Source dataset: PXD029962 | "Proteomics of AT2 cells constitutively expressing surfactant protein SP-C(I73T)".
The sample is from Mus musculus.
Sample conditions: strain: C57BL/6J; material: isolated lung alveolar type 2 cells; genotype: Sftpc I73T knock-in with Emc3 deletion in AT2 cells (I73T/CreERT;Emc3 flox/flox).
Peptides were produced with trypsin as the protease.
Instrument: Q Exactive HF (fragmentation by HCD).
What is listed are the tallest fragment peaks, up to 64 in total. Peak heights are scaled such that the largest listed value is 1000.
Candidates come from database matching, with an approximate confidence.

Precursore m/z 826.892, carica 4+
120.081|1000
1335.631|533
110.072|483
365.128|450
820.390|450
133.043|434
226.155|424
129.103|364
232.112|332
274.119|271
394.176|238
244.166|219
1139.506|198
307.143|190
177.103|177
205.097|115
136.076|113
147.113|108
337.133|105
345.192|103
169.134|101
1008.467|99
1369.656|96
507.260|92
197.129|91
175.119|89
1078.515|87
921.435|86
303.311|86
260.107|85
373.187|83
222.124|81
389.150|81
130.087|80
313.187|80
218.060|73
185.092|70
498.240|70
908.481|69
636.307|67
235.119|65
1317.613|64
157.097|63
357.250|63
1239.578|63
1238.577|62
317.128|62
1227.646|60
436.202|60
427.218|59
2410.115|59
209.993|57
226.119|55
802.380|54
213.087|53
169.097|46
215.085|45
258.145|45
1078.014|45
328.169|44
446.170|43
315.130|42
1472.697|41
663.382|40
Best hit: FGC(cam)VESGTSPKPSPTSNVHPVMSTPSELSC(cam)K (99%)
Formula: C139H222N38O49S3 | Monoisotopic mass: 3303.5210 Da | Bond coverage: 15 of 30 | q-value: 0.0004 | Source protein: LIM domain-containing protein 1 (Limd1, Q9QXD8) | Protein positions: 364-394 | Measured neutral mass: 3303.539 Da
Fragment assignments:
120.081|1000 "immonium F"
1335.631|533 "y12"
110.072|483 "immonium H"
365.128|450 "b3"
820.390|450 "y7"
133.043|434 "immonium C(cam)"
226.155|424 "int PK"
129.103|364 "y1-H2O"
232.112|332 "int C(cam)V-CO"
274.119|271 "unassigned"
394.176|238 "y3"
244.166|219 "unassigned"
1139.506|198 "y10"
307.143|190 "y2"
177.103|177 "a2"
205.097|115 "b2"
136.076|113 "unassigned"
147.113|108 "y1"
337.133|105 "a3"
345.192|103 "unassigned"
169.134|101 "int PV-CO"
1008.467|99 "y9"
1369.656|96 "unassigned"
507.260|92 "y4"
197.129|91 "int PV"
175.119|89 "unassigned"
1078.515|87 "y20++ iso1"
921.435|86 "y8"
303.311|86 "unassigned"
260.107|85 "int C(cam)V"
373.187|83 "unassigned"
222.124|81 "unassigned"
389.150|81 "int C(cam)VE"
130.087|80 "y1-NH3"
313.187|80 "int SPK"
218.060|73 "int GC(cam)"
185.092|70 "int SP"
498.240|70 "unassigned"
908.481|69 "unassigned"
636.307|67 "y5"
235.119|65 "int HP"
1317.613|64 "y12-H2O"
157.097|63 "int SP-CO"
357.250|63 "unassigned"
1239.578|63 "y11 iso1"
1238.577|62 "y11"
317.128|62 "int GC(cam)V"
1227.646|60 "unassigned"
436.202|60 "unassigned"
427.218|59 "int PSEL"
2410.115|59 "unassigned"
209.993|57 "unassigned"
226.119|55 "unassigned"
802.380|54 "y7-H2O"
213.087|53 "unassigned"
169.097|46 "unassigned"
215.085|45 "unassigned"
258.145|45 "unassigned"
1078.014|45 "y20++"
328.169|44 "int PVM"
446.170|43 "int GC(cam)VE"
315.130|42 "unassigned"
1472.697|41 "y13"
663.382|40 "unassigned"